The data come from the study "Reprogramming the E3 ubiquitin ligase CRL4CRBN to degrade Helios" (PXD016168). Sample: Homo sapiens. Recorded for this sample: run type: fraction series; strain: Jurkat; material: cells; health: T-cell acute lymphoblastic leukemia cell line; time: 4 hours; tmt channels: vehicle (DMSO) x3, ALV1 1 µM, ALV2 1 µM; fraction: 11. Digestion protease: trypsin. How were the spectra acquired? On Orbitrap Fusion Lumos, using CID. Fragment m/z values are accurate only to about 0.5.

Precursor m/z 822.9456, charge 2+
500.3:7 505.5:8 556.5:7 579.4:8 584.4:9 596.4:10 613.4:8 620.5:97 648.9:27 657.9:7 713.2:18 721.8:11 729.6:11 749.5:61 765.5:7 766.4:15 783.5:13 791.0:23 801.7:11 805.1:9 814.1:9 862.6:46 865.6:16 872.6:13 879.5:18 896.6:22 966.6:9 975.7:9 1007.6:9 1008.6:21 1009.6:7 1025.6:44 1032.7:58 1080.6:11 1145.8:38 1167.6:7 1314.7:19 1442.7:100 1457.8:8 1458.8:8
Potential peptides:
1) DNNGVIGLLEPM(ox)K(tmt), very high
Modified residues: oxidation on M12 and a TMT 6/10/11-plex tag on K13
Calculated monoisotopic mass: 1643.8755 Da
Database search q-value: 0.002
Protein match: Regulator of chromosome condensation (RCC1, P18754)
Position in protein: 148-160
Organism: Homo sapiens
Precursor neutral mass: 1643.877 Da
Fragment assignments:
500.3	b5+
505.5	y2-H2O+
596.4	b6-NH3+
613.4	b6+
620.5	y3+
749.5	y4+
766.4	b8-NH3+
783.5	b8+
814.1	p-H2O++
862.6	y5+
879.5	b9-NH3+
896.6	b9+
975.7	y6+
1007.6	b10-H2O+
1008.6	b10-NH3+
1009.6	b10-NH3+ isotope
1025.6	b10+
1032.7	y7+
1145.8	y8+